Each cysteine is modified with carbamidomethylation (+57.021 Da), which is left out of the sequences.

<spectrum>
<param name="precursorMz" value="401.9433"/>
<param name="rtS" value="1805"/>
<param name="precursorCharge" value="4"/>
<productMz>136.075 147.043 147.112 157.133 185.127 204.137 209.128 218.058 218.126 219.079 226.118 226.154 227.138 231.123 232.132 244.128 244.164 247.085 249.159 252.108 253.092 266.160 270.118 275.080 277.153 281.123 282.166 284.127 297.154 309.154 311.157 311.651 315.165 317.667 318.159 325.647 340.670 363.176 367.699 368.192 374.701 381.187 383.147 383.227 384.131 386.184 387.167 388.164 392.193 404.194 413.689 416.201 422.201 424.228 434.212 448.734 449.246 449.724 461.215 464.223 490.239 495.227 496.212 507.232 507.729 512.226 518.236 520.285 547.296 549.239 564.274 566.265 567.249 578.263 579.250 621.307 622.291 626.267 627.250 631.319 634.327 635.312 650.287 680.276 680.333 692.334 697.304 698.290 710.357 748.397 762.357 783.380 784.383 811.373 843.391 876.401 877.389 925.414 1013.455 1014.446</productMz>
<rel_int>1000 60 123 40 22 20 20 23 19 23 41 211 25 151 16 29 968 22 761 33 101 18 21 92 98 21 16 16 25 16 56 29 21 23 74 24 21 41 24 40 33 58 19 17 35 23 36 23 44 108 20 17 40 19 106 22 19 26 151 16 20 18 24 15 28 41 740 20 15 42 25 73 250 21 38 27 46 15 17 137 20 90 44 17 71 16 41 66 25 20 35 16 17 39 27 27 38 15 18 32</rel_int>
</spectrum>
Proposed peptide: YIADKHN[Deamidated]MLGGCPK
P(correct): 0.95
Error: -2.9 ppm | Intensity explained: 69% | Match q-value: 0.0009 | Neutral mass: 1603.744 Da
Marked peaks: immonium Y at 136.075, y2 at 244.164, a2 at 249.159, y5 at 518.236, y2-H2O at 226.154, y4 at 461.215, y6 at 631.319, y1 at 147.112, y3 at 404.194, int(HN[Deamidated]) at 253.092, b2 at 277.153, int(GGC) at 275.080, int(DKH) at 381.187, b9+++ at 363.176, int(KHN[Deamidated]M) at 512.226, int(IA-CO) at 157.133, b7++ at 422.201, y8 at 877.389, y3-NH3 at 387.167, y7 at 762.357, int(HN[Deamidated]M) at 384.131, y9 at 1014.446, int(DK) at 244.128, y9++ at 507.729, b7 at 843.391, b6-H2O at 710.357, y2-NH3 at 227.138, int(DKHN[Deamidated]) at 496.212, int(GC) at 218.058, int(LGGC) at 388.164, y3-H2O at 386.184, int(IA) at 185.127, int(ADK) at 315.165, b7-NH3++ at 413.689, int(KH) at 266.160

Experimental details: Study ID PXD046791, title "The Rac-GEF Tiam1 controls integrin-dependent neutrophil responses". Species sampled: Mus musculus. The study asks how the Rac-GEF Tiam1 controls neutrophil adhesion, migration and effector responses. Proteins binding nucleotide-free GST-Rac1-G15A were pulled down from fMLP-stimulated wild type and Tiam1 knockout mouse neutrophils and identified by mass spectrometry. Sample conditions: material: neutrophils; treatment: fMLP; bait GST-Rac1-G15A; extract: GST-Rac1-G15A pull-down, high-pH reversed-phase fractions. Enzymatic digestion was performed using trypsin. Fragment spectra were generated by HCD and measured on Orbitrap Fusion Lumos.